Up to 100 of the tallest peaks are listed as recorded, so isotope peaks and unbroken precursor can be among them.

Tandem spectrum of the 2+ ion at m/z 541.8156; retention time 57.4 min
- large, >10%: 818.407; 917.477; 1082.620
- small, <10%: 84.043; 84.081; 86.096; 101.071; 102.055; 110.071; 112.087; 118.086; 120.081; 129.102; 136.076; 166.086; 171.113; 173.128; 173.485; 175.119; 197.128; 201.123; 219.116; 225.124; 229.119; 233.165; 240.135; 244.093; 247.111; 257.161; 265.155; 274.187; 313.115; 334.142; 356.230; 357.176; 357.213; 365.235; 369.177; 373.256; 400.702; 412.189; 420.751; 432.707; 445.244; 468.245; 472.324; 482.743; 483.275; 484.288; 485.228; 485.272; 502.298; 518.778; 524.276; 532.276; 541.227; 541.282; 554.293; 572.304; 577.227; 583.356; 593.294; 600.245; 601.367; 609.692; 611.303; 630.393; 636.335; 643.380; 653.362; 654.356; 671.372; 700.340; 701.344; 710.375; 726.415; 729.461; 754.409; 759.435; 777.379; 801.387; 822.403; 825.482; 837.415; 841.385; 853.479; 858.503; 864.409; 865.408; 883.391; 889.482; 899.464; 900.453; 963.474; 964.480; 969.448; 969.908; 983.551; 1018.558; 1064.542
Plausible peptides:
  [Gln->pyro-Glu]-QLEKEVVRV (0.90)
Formula: C48H83N13O15 | Theoretical neutral mass: 1081.6132 Da | Mass error: +3.2 ppm | Bond coverage: 7 of 8 | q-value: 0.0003 | Neutral mass: 1081.617 Da | Order taken from the database: Q1-L2
Peak annotations: 84.043 is a1 | 84.081 is imm(K-NH3) | 86.096 is imm(L/I) | 101.071 is imm(Q) | 102.055 is imm(E) | 112.087 is imm(R-NH3) | 118.086 is y1 | 197.128 is a2 | 225.124 is b2 | 257.161 is y2-NH3 | 274.187 is y2 | 356.230 is y3-NH3 | 365.235 is y6++ | 373.256 is y3 | 420.751 is y7-H2O++ | 472.324 is y4 | 483.275 is b8++ | 583.356 is y5-H2O | 593.294 is b5-H2O | 601.367 is y5 | 611.303 is b5 | 710.375 is b6 | 729.461 is y6 | 858.503 is y7 | 1082.620 is prec
Likely also present: KLNESVM[Oxidation]VF, charge 2, m/z 541.78; its peaks: 166.086 is y1 | 265.155 is y2 | 412.189 is y3 | 485.272 is b4 | 572.304 is b5 | 671.372 is b6 | 818.407 is b7 | 917.477 is b8

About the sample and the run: organism=Homo sapiens. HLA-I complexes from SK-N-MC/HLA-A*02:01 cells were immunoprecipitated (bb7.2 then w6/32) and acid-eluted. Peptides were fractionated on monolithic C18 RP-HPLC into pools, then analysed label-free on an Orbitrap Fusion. Conditions of this sample: run type: fraction series; strain: SK-N-MC expressing HLA-A*02:01; material: cells; health: Ewing sarcoma; treatment: untreated; extract: HLA class I peptides (bb7.2 immunoprecipitation); fraction: 5. The samples were not digested with a protease. Mass spectrometer used: Orbitrap Fusion.